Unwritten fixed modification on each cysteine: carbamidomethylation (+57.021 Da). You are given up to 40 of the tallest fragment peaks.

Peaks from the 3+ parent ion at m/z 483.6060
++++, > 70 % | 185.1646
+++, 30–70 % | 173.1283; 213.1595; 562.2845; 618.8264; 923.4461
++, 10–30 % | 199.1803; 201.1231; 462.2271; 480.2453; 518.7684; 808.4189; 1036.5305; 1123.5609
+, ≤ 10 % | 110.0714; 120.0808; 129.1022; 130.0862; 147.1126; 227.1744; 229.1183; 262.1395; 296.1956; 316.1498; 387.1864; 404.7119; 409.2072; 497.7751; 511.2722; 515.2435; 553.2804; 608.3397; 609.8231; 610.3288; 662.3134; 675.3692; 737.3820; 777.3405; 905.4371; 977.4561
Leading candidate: VIISIDAEKAFDK 99%
Mods: none
Formula: C66H109N15O21
Precursor mass error: +2.7 ppm
Explained intensity: 94%
Bonds covered: 12 of 12
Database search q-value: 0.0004
Measured neutral mass: 1447.796 Da
Order not fixed by the main ion series: none
Ions assigned: 120.0808 = imm F, 129.1022 = y1-H2O+, 130.0862 = y1-NH3+, 147.1126 = y1+, 173.1283 = int IS-CO, 185.1646 = a2+, 199.1803 = int II-CO, 201.1231 = int IS, 213.1595 = b2+, 227.1744 = int II, 229.1183 = int ID, 262.1395 = y2+, 316.1498 = int SID, 387.1864 = int SIDA, 404.7119 = y7++, 409.2072 = y3+, 462.2271 = y8++, 480.2453 = y4+, 518.7684 = y9++, 553.2804 = y10-H2O++, 562.2845 = y10++, 608.3397 = y5+, 609.8231 = y11-H2O++, 610.3288 = y11-H2O++ isotope, 618.8264 = y11++, 675.3692 = y12++, 737.3820 = y6+, 808.4189 = y7+, 905.4371 = y8-H2O+, 923.4461 = y8+, 1036.5305 = y9+, 1123.5609 = y10+

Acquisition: Sample conditions: run type: standard; material: synthetic tryptic peptide pool. Acquisition details: instrument Orbitrap Fusion ETD, fragmentation HCD. Sample: chemically synthesised peptides.